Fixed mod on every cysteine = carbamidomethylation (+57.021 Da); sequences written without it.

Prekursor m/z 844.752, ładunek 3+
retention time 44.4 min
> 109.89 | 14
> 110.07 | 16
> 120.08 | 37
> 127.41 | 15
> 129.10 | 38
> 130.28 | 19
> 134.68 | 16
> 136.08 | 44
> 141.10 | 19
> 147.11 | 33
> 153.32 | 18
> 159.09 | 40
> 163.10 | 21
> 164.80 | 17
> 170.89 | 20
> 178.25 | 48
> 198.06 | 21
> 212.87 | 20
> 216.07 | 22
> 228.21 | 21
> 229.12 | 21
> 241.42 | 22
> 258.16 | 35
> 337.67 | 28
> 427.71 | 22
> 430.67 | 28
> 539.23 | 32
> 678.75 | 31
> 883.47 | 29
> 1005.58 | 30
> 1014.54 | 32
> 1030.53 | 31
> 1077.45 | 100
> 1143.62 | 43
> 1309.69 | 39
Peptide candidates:
1) KFPNPGIEFIIQAPEDQEM(ox)QGK (60%)
Ions assigned: immonium F at 120.08 | y(1)-H2O at 129.10 | y(1) at 147.11 | b(2)-H2O at 258.16 | y(9)(2+) at 539.23 | b(8) at 883.47 | b(9) at 1030.53 | y(9) at 1077.45 | b(10) at 1143.62

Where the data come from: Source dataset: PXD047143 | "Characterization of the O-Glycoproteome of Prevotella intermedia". Sample from Prevotella intermedia ATCC 25611 = DSM 20706. Experimental condition: strain: ATCC 25611. The proteins were cleaved with trypsin. What were the spectra measured on? Orbitrap Fusion Lumos.